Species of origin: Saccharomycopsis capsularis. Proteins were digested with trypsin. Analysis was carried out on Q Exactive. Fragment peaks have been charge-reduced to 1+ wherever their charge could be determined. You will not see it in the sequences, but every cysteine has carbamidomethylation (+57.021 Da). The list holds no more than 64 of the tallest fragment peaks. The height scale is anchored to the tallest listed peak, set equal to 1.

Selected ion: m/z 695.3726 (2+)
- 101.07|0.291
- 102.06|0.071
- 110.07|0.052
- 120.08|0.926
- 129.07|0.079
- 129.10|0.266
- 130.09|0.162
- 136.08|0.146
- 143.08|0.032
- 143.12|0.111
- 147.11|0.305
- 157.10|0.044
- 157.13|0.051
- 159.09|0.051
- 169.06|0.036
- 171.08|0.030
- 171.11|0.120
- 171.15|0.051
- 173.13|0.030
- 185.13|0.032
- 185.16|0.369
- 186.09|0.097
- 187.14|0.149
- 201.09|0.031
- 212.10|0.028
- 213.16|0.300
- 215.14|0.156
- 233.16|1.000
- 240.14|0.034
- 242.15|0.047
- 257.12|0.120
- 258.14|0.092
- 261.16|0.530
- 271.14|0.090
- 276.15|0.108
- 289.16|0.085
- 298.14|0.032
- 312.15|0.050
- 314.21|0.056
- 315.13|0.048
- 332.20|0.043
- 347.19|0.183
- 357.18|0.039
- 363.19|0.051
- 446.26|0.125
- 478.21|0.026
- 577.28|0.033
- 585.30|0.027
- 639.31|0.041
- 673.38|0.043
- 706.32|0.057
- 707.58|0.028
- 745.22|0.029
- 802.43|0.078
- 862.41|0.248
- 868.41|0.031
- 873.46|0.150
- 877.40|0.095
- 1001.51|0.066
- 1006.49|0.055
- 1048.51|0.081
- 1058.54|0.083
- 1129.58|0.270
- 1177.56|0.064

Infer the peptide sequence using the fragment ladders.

For the precursor at m/z 695.3726 in charge state 2+, the neutral mass is 1388.731 Da.

With water plus a proton (19.018) as the starting point, the y ladder from the C-terminus reads:
y1 147.11: +128.09 = K
y2 276.15: +129.04 = E
y3 347.19: +71.04 = A
y4 446.26: +99.07 = V
y6 673.38: +227.12 = maybe A + R, or L/I + N, or Q + V; order not shown
y7 802.43: +129.05 = E
y8 873.46: +71.03 = A
y9 1001.51: +128.05 = Q
y10 1058.54: +57.03 = G
y11 1129.58: +71.04 = A
MH+ - last y ion: 260.16 = maybe F + L/I; order not shown

b-ion series, N-terminus onward, starting at 1.007 (a proton):
b2 261.16: +260.15 = maybe F + L/I; order not shown
b3 332.20: +71.04 = A

Sequence with mass gaps: {260.15}AGQAE{227.12}VAEK.

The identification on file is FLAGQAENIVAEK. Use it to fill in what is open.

260.15: FL, 260.152 by calculation
227.12: NI, 227.127 by calculation
Whole peptide: calculated 1388.730 Da, measured 1388.731.

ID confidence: near certain
Peak identities: y1 = 147.11; y2 = 276.15; y3 = 347.19; y4 = 446.26; y6 = 673.38; y7 = 802.43; y8 = 873.46; y9 = 1001.51; y10 = 1058.54; y11 = 1129.58; b2 = 261.16; b3 = 332.20; y1-H2O = 129.10; y1-NH3 = 130.09; y2-H2O = 258.14; a2 = 233.16; internal AG = 129.07; internal VA-CO = 143.12; internal LA-CO = 157.13; internal VA = 171.11; internal LA = 185.13; internal IV-CO = 185.16; internal GQ = 186.09; internal AE = 201.09; internal IV = 213.16; internal LAG = 242.15; internal AGQ = 257.12; internal AEN = 315.13; internal ENI = 357.18; imm(Q) = 101.07; imm(E) = 102.06; imm(F) = 120.08